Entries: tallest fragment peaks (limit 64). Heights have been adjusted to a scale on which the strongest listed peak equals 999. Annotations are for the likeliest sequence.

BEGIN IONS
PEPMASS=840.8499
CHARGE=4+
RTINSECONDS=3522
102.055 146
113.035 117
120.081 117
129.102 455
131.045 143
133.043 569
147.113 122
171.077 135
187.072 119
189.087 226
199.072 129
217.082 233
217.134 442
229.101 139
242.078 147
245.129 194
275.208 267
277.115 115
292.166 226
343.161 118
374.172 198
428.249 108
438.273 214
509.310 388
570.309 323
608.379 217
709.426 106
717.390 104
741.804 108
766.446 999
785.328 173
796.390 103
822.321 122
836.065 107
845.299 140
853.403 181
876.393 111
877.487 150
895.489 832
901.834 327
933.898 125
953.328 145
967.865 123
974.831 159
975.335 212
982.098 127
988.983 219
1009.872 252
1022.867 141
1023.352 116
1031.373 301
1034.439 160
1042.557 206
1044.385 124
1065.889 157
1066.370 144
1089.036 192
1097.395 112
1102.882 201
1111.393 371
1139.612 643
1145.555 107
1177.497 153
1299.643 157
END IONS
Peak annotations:
147.113: y1 +K
275.208: y2 +K
438.273: y3 +Y
509.310: y4 +A
608.379: y5 +V
709.426: y6 +T
766.446: y7 +G
895.489: y8 +E
1042.557: y9 +F
1139.612: y10 +P
570.309: y10++
1299.643: y11 +C[Carbamidomethyl]
836.065: y22+++
1034.439: y26+++
131.045: b1 +[Carbamyl]-S
974.831: b16++
1031.373: b17++ +I
1111.393: b18++ +C[Carbamidomethyl]
129.102: y1-H2O
877.487: y8-H2O
242.078: b2-H2O
1022.867: b17-NH3++
1102.882: b18-NH3++
187.072: int. EG
217.134: int. PF-CO
245.129: int. PF
292.166: int. YK
374.172: int. PFE
102.055: Imm-E
120.081: Imm-F
133.043: Imm-C(cam)
975.335: b16++ isotope
Top hit: [Carbamyl]-SEC[Carbamidomethyl]C[Carbamidomethyl]C[Carbamidomethyl]DGGRGWGPHC[Carbamidomethyl]EIC[Carbamidomethyl]PFEGTVAYKK
Estimated probability: 55%
Runners-up: -
Measured neutral mass: 3359.370 Da

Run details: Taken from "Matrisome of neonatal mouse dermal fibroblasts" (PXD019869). The biological source of the sample is Mus musculus. The proteins underwent trypsin digestion. These spectra were measured on LTQ Orbitrap Velos.